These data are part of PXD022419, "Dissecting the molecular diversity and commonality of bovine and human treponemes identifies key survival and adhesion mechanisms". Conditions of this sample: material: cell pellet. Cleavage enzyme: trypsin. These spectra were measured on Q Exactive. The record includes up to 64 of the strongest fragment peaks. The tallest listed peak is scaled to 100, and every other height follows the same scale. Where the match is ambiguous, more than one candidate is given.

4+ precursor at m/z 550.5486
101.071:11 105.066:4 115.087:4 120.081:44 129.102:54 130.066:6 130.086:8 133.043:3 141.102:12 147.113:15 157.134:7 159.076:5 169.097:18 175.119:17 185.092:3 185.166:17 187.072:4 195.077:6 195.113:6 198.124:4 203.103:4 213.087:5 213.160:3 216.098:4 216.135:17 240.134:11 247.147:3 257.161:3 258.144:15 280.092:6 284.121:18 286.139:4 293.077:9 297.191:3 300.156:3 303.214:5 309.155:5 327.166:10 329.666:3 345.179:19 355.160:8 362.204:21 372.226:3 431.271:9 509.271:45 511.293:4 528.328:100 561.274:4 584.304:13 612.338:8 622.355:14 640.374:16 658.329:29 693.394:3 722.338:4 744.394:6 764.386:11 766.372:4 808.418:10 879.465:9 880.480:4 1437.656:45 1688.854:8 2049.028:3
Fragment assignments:
101.07  imm Q
120.08  imm F
129.10  y_1-H2O
130.09  y_1-NH3
147.11  y_1
198.12  b_2-H2O
216.14  b_2
240.13  internal PAA
257.16  y_2-H2O
258.14  y_2-NH3
297.19  internal PAK
300.16  internal DAI
327.17  b_3-H2O
345.18  b_3
355.16  internal PADA
362.20  y_3
509.27  y_4
584.30  b_6
612.34  b_12²⁺
622.36  y_5
693.39  y_6
808.42  y_7
879.47  y_8
880.48  b_9
Leading candidate: SKEPAAPAKETLPADAIFSQK
P(correct): 99%
Chemical formula: C98H159N25O32 | Calculated mass: 2198.1583 Da | Error: +3.2 ppm | Matched intensity: 45% | Bonds covered: 12 of 20 | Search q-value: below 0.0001 | Source protein: Methionine--tRNA ligase (metG, A0A0B7GWC0) | Residues: 587-607 | Precursor neutral mass: 2198.165 Da | Order not fixed by the main ion series: S1-K2, P4-A6, P7-K9, E10-L12, S19-Q20